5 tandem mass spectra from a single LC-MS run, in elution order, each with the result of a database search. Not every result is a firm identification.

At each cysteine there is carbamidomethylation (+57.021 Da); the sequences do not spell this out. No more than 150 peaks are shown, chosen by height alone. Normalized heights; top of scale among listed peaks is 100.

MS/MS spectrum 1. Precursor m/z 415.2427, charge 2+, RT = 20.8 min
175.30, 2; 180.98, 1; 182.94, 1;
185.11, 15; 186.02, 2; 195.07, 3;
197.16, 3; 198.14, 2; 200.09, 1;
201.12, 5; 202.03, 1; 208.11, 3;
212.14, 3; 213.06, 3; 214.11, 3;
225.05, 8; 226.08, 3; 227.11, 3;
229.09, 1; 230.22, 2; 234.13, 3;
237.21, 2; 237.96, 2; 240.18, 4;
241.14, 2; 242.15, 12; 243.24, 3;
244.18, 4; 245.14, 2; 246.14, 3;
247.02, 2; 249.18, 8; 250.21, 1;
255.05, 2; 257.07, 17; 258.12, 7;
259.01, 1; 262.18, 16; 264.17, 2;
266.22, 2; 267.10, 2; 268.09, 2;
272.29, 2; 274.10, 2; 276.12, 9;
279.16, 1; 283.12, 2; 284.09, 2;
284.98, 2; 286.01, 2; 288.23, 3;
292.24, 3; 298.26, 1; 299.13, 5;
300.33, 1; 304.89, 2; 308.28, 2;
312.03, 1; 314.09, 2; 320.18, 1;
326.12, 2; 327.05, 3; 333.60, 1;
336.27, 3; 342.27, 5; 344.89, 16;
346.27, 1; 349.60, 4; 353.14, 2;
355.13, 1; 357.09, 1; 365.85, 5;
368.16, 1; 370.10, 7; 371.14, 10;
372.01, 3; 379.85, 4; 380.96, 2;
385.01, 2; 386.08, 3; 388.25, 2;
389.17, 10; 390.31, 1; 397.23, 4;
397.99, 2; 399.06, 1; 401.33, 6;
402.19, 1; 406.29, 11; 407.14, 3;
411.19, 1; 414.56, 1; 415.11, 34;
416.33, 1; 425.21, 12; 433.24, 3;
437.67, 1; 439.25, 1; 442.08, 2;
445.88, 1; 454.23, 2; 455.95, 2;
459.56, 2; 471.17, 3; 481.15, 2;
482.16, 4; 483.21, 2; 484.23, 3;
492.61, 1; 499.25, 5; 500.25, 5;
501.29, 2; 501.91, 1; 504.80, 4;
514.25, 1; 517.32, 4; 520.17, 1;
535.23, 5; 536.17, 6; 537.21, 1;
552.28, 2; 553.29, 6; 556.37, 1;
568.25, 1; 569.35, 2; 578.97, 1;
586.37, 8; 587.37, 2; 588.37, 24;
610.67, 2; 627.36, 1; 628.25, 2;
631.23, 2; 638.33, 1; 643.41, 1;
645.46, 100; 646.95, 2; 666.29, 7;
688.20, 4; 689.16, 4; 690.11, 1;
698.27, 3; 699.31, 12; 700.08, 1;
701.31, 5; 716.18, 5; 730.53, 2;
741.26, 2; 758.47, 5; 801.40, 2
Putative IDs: {"ALGAQIEK": "95%"}
Molecular formula: C36H64N10O12
Intensity explained: 30%
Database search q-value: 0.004
Explained peaks: 645.46 (y6) | 588.37 (y5) | 185.11 (b2) | 242.15 (b3) | 406.29 (p-H2O++) | 389.17 (y3) | 276.12 (y2) | 758.47 (y7) | 499.25 (y4-H2O) | 517.32 (y4) | 390.31 (y3 iso1)

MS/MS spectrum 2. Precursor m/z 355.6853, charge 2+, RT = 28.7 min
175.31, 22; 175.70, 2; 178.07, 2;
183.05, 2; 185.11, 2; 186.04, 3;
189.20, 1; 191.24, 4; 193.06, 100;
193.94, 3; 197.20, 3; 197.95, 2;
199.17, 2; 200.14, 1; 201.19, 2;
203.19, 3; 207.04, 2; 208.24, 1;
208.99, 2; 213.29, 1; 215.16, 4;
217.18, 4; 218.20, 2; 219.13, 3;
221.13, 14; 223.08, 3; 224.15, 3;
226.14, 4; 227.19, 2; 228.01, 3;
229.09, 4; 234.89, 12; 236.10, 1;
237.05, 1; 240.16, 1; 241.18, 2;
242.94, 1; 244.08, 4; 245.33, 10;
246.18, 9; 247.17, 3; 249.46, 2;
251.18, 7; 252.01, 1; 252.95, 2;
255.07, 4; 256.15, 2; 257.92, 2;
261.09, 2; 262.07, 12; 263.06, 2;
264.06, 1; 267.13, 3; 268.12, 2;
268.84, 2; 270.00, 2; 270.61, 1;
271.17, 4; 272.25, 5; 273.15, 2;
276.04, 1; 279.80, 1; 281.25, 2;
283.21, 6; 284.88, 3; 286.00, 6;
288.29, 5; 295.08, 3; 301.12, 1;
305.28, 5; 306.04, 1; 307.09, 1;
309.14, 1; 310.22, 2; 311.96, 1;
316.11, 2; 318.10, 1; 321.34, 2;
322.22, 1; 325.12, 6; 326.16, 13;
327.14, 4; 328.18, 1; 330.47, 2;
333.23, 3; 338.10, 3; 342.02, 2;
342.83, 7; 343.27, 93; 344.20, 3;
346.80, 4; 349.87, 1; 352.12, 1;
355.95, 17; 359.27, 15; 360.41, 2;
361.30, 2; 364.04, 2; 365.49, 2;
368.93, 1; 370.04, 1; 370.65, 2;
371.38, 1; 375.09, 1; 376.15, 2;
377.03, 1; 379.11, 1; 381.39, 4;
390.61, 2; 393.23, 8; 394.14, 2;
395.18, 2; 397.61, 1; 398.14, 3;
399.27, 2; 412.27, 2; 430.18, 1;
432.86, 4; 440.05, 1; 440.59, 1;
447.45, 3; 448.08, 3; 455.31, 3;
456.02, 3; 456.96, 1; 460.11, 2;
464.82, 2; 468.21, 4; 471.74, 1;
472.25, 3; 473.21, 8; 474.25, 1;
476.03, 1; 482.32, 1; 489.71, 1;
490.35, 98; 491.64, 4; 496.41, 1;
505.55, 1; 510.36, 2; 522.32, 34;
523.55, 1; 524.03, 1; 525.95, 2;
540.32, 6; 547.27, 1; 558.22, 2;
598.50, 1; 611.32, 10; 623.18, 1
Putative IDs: no reliable match

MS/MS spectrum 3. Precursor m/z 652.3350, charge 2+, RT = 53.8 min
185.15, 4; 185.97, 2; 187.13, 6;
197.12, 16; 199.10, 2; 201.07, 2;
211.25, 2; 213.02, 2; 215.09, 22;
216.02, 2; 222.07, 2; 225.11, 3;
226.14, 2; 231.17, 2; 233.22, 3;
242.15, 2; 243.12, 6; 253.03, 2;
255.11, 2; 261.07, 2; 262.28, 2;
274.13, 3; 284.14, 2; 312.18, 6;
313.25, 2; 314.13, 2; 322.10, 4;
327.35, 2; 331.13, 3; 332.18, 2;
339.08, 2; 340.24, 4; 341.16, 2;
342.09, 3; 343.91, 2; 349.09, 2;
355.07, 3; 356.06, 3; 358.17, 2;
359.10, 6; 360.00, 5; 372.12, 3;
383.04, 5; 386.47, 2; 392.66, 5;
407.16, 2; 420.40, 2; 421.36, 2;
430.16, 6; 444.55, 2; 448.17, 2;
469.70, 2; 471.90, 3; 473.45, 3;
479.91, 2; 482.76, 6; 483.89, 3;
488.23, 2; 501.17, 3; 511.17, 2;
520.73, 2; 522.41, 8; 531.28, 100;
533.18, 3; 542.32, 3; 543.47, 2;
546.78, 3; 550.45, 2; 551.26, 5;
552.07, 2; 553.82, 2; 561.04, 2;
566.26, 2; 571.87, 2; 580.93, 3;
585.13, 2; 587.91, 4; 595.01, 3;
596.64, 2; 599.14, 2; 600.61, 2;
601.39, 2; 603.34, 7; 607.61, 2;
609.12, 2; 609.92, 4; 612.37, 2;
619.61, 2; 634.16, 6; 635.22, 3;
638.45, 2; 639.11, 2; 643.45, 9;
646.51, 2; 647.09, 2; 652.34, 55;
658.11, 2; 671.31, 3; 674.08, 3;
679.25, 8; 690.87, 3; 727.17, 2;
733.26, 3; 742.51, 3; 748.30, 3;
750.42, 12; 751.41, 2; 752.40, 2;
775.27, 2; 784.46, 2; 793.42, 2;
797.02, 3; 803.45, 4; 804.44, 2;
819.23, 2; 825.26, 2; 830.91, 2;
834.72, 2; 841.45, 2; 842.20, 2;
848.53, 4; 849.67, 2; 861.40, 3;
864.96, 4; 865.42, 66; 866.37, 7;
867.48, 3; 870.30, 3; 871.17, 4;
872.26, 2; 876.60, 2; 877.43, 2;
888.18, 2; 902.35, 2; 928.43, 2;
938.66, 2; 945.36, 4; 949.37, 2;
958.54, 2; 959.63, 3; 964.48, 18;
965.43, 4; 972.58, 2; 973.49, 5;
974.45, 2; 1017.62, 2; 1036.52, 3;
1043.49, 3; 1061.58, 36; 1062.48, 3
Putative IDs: no peptide assigned

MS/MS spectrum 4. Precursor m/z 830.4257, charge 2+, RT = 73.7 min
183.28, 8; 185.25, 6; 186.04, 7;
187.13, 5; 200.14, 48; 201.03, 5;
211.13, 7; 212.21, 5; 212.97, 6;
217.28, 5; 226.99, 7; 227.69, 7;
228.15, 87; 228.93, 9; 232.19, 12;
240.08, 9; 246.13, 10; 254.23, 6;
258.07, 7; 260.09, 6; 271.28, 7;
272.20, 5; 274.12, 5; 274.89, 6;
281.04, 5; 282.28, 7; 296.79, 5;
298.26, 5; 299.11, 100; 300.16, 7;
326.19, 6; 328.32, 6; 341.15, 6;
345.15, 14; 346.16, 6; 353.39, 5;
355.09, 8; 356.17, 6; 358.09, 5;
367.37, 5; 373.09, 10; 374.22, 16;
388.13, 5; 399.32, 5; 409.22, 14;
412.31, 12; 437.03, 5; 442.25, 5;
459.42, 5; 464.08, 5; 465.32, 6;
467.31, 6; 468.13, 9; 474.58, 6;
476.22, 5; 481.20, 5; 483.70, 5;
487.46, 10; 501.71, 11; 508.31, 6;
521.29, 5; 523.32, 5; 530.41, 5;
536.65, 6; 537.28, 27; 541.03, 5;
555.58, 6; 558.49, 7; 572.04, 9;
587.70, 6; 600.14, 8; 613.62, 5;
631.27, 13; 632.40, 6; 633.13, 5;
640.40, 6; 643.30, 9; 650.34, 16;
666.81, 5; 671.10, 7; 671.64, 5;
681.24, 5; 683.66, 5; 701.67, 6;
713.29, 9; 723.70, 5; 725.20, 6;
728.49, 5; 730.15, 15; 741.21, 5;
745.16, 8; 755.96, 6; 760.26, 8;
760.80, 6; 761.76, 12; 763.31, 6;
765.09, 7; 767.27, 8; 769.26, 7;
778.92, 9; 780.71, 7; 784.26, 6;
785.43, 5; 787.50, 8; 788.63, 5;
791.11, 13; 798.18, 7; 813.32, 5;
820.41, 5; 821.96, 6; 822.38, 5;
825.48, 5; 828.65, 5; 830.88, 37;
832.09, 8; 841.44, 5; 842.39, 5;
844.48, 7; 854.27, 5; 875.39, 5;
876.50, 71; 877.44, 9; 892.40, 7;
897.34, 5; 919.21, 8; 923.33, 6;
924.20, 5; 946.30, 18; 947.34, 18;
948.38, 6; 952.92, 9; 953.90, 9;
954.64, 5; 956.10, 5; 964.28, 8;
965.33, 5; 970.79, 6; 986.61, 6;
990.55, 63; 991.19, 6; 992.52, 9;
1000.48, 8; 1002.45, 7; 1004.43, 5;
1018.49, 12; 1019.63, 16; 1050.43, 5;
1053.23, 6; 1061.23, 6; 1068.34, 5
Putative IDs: no reliable match

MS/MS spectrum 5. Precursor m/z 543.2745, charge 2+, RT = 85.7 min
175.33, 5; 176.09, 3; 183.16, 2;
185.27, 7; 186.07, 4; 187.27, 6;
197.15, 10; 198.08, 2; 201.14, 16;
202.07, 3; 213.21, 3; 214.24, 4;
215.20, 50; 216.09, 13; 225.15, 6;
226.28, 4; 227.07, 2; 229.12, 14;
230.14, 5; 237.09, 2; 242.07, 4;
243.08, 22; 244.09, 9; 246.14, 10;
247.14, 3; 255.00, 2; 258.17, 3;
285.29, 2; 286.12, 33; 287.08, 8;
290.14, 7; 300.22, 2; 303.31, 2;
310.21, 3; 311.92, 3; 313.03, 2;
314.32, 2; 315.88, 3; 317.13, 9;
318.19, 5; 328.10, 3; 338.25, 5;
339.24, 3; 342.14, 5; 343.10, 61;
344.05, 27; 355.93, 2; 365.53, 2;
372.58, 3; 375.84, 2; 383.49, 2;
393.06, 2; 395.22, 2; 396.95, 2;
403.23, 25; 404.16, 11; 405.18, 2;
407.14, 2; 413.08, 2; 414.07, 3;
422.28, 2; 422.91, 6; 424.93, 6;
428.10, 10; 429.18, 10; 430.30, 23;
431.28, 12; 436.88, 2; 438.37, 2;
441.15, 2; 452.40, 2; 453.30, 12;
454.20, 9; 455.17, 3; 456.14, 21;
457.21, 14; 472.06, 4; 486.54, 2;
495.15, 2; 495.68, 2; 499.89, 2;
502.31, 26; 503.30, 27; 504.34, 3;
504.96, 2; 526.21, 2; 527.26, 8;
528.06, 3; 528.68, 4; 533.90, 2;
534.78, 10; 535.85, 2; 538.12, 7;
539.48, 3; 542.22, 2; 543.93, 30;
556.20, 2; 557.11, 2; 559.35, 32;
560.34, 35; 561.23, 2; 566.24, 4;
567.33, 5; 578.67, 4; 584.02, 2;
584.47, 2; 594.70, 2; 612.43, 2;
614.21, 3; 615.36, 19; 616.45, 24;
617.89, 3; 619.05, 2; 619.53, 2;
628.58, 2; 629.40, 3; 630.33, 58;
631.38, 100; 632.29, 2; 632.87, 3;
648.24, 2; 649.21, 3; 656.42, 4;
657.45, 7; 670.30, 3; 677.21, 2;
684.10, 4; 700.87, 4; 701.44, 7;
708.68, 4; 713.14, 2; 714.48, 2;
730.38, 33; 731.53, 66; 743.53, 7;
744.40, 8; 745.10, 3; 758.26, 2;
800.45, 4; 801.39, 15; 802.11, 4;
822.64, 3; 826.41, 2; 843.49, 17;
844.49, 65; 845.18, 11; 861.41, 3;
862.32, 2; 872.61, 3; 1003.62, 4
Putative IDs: unidentified

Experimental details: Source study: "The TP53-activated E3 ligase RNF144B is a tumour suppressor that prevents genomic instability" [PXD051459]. Taxon: Mus musculus. Recorded for this sample: material: oncogene-expressing (E1A, HRas G12V) mouse embryonic fibroblasts; genotype: control shRNA (Renilla); medium: DMEM with 10% FBS. The digest was prepared with trypsin. Peptides were fragmented with HCD and the spectra were recorded on Orbitrap Eclipse. The fragment scans are low resolution (about ±0.5 m/z).